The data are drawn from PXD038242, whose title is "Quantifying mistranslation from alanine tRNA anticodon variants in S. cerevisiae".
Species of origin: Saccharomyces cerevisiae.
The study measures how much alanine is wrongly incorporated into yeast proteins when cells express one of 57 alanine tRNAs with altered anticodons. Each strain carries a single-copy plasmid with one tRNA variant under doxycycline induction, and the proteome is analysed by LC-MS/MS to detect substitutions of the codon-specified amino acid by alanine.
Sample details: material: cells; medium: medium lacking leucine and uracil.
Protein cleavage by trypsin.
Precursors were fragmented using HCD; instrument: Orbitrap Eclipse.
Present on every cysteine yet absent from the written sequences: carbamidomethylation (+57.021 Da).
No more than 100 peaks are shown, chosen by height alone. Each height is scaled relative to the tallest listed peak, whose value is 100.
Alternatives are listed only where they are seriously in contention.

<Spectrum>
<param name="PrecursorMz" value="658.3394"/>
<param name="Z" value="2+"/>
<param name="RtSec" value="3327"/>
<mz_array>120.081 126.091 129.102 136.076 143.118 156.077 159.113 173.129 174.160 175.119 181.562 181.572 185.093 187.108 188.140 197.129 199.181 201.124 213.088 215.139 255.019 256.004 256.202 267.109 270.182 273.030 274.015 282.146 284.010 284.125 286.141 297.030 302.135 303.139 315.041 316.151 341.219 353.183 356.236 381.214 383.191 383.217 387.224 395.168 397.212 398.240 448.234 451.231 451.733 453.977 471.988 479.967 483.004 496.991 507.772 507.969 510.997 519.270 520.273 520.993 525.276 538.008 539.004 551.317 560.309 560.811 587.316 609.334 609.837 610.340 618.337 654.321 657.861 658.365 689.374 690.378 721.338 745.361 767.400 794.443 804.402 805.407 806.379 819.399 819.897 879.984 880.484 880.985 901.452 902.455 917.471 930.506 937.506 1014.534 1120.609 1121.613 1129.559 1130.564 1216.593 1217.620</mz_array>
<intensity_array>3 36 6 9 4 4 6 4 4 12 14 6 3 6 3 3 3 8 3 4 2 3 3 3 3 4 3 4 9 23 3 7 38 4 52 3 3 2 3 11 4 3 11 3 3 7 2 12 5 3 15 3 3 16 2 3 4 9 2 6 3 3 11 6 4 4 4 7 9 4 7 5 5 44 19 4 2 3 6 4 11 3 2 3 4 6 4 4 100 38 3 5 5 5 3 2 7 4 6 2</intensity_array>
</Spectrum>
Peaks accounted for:
m/z 175.119: y1
m/z 448.234: y3
m/z 519.270: y4
m/z 618.337: y5
m/z 689.374: y6
m/z 804.402: y7
m/z 901.452: y8
m/z 451.231: y8²⁺
m/z 1014.534: y9
m/z 507.772: y9²⁺
m/z 1129.559: y10
m/z 1216.593: y11
m/z 187.108: b2
m/z 302.135: b3
m/z 284.125: b3-H2O
m/z 397.212: b4-H2O
m/z 159.113: a2
m/z 286.141: int(DAV)
m/z 316.151: int(SDL)
m/z 383.191: int(PDAV)
m/z 303.139: b3 isotope
m/z 451.733: y8²⁺ isotope
m/z 520.273: y4 isotope
m/z 690.378: y6 isotope
m/z 805.407: y7 isotope
m/z 902.455: y8 isotope
m/z 1130.564: y10 isotope
Peptide matches:
1. VSDLPDAVACLR (prob. 99%)
PTMs: only the fixed ones
Chemical formula: C55H94N16O19S
Calculated mass: 1314.6602 Da
Share of listed intensity explained: 42%
Backbone bonds with an ion: 10 of 11
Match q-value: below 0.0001
Source protein: Protein BCH2 (BCH2, P36122)
Measured neutral mass: 1314.664 Da
Order not fixed by the main ion series: C10-L11